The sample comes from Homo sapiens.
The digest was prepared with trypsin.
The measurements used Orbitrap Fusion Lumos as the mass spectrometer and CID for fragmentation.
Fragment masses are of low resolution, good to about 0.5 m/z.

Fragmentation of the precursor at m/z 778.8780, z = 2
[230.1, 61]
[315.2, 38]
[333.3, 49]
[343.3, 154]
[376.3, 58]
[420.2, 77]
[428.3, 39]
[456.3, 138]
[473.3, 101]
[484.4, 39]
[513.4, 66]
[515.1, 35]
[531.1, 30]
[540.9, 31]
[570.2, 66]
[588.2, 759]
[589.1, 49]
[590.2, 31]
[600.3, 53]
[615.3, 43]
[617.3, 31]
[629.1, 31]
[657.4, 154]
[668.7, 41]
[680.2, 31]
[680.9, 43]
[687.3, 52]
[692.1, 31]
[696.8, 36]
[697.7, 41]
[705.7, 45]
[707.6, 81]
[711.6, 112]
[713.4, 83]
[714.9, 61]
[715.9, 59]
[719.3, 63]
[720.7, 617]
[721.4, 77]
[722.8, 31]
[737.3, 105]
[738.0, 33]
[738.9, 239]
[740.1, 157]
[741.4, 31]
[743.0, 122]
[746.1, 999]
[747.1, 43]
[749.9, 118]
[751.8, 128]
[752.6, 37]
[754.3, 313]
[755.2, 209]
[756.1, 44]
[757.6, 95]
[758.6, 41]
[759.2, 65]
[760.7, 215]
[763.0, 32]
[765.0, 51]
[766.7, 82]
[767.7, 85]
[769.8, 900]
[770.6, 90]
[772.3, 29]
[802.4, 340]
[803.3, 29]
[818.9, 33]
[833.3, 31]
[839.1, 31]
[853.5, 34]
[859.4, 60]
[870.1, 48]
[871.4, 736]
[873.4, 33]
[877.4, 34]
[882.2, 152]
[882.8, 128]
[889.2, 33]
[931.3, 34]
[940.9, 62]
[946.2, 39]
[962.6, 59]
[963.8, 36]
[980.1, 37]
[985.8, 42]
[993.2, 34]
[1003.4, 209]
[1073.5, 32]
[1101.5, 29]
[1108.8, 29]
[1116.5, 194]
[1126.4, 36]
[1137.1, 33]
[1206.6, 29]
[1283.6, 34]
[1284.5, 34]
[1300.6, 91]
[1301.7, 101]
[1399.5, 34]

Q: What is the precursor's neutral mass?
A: The calculation (m/z − 1.00728) × 2 returns 1555.741 Da.

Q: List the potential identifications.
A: [+229.1629]-LLGSSDS[+79.9663]PASASR, strong, 95%

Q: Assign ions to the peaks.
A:
333.3,y3
343.3,b1
420.2,y4
428.3,a2
456.3,b2
473.3,y5-H2O
513.4,b3
570.2,y6-H2O
588.2,y6
589.1,y6 M+1
600.3,b4
657.4,y7-H3PO4
687.3,b5
737.3,y7-H2O
755.2,y7
756.1,y7 M+1
769.8,parent-H2O 2+
772.3,y8-H3PO4
802.4,b6
803.3,b6 M+1
859.4,y9-H3PO4
871.4,b7-H3PO4
1003.4,y11-H3PO4
1116.5,y12-H3PO4
1206.6,b10-H2O

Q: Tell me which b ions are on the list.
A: b1, b2, b3, b4, b5 and b6.